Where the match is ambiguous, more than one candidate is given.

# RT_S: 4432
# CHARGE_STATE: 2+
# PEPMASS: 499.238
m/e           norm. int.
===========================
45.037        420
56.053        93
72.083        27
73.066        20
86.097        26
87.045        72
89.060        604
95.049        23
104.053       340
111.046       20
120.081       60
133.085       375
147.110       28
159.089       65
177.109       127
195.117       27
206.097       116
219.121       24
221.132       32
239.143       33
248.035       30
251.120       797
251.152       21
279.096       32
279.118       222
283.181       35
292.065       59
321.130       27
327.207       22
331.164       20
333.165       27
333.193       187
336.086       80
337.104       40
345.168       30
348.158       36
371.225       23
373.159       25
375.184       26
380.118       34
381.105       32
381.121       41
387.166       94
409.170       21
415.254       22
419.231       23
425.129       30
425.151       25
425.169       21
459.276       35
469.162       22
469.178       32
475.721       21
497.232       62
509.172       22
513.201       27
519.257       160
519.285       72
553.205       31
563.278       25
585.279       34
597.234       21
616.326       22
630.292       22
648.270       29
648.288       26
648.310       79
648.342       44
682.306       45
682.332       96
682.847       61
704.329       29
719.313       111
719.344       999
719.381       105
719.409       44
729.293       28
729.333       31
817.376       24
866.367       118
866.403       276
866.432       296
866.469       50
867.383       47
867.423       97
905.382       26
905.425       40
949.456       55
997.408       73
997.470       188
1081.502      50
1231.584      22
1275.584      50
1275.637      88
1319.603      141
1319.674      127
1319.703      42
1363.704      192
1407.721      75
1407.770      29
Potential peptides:
1. MFAEWWK: confident
Modified residues: none
Chemical formula: C50H64N10O10S
Calculated mass: 996.4528 Da
Share of listed intensity explained: 40%
Cleavages seen: 6 of 6
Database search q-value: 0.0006
Protein: Glucose-6-phosphate isomerase (pgi, A5VIL5)
Residues: 279-285
Species: Limosilactobacillus reuteri
Measured neutral mass: 996.461 Da
Order taken from the database: none
Assignments: {"104.05": "immonium M", "120.08": "immonium F", "147.11": "y1", "159.09": "immonium W", "251.12": "a2", "279.12": "b2", "333.19": "y2", "348.16": "internal-FAE", "387.17": "internal-AEW", "519.29": "y3", "630.29": "y4-H2O", "648.31": "y4", "719.34": "y5", "866.43": "y6", "867.42": "y6 13C", "997.47": "p"}

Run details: Cells removed by repeated centrifugation and 0.45 µm filtration; vesicles pelleted by ultracentrifugation. Pellets lysed by pressure in n-propanol/ammonium bicarbonate; pressure-cycling trypsin digestion; C18 nano-LC 180 min gradient, TripleTOF 5600 data-dependent MS/MS. Recorded for this sample: organism: Lactobacillus reuteri; strain: ATCC 23272; material: cell pellet; time: 60 h growth; medium: MRS broth, anaerobic. Proteolysis: trypsin. Run on TripleTOF 5600.